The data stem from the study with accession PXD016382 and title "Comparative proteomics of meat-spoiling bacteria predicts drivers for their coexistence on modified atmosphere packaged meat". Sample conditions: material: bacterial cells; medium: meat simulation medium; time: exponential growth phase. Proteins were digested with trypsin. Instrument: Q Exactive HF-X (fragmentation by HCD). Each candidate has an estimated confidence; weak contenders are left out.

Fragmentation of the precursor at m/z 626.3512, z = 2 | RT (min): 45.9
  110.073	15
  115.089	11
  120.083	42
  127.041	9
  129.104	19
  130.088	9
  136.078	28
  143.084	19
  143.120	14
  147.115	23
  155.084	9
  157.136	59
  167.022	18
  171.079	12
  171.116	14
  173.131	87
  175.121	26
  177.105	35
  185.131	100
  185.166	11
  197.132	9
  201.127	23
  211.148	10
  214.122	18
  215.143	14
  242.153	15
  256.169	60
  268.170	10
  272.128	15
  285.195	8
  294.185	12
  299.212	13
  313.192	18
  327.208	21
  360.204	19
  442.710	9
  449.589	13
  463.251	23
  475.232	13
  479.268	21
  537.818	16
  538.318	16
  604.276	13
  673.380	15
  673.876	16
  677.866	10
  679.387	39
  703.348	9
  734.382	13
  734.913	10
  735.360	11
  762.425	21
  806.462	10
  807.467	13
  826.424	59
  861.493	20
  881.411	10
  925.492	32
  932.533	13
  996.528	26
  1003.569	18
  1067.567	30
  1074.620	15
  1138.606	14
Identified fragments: 147.115 -> y1, 294.185 -> y2, 479.268 -> y4, 679.387 -> y6, 826.424 -> y7, 925.492 -> y8, 463.251 -> y8^2, 996.528 -> y9, 1067.567 -> y10, 1138.606 -> y11, 185.131 -> b2, 256.169 -> b3, 327.208 -> b4, 129.104 -> y1-H2O, 130.088 -> y1-NH3, 762.425 -> y7-CH4SO, 861.493 -> y8-CH4SO, 932.533 -> y9-CH4SO, 1003.569 -> y10-CH4SO, 157.136 -> a2, 299.212 -> a4, 115.089 -> internal-AA-CO, 143.084 -> internal-AA, 143.120 -> internal-AV-CO, 171.116 -> internal-AV, 173.131 -> internal-SI-CO, 201.127 -> internal-SI, 214.122 -> internal-AAA, 242.153 -> internal-AAV, 313.192 -> internal-AAAV, 120.083 -> F immonium
Match: IAAAVM(ox)SINAFK
Probability correct: 99%
Elemental formula: C56H94N14O16S
Mass error: +14.8 ppm
Share of listed intensity explained: 66%
Bond coverage: 9 of 11
Neutral mass: 1250.688 Da
Order taken from the database: S7-I8, N9-A10